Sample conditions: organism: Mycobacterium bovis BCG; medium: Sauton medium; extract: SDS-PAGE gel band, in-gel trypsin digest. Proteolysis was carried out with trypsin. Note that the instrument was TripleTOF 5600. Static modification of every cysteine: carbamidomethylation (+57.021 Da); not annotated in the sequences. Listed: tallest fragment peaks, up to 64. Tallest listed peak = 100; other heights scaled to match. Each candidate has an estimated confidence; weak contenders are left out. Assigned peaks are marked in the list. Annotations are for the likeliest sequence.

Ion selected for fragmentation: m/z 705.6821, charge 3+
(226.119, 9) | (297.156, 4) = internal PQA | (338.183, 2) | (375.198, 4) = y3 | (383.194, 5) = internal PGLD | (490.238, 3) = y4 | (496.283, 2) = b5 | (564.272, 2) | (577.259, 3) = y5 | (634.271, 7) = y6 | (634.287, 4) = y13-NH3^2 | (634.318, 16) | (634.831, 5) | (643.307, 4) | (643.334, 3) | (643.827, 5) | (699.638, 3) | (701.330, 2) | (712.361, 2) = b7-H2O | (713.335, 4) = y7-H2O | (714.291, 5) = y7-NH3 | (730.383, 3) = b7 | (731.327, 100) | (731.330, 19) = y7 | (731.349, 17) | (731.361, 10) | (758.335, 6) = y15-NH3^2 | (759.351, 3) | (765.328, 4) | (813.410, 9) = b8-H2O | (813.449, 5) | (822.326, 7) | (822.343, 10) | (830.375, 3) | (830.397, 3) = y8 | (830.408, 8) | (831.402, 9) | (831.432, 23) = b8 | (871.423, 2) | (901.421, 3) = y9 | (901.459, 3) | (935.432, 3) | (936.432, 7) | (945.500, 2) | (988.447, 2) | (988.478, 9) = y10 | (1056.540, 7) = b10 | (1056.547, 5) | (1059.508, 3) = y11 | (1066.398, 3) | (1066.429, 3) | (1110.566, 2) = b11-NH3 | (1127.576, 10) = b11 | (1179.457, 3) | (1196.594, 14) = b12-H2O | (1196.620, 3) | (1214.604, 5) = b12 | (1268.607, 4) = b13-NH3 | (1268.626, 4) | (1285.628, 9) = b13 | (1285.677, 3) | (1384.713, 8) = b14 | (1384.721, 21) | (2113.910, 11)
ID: LPGLDSFTPQASAVPGSDAER (98%)
Mods: none | Chemical formula: C91H143N25O33 | Theoretical neutral mass: 2114.0280 Da | Precursor mass error: -1.7 ppm | Backbone bonds with an ion: 12 of 20 | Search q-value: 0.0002 | Order not shown by the fragments: L1-D5, S6-F7, P9-Q10, A19-R21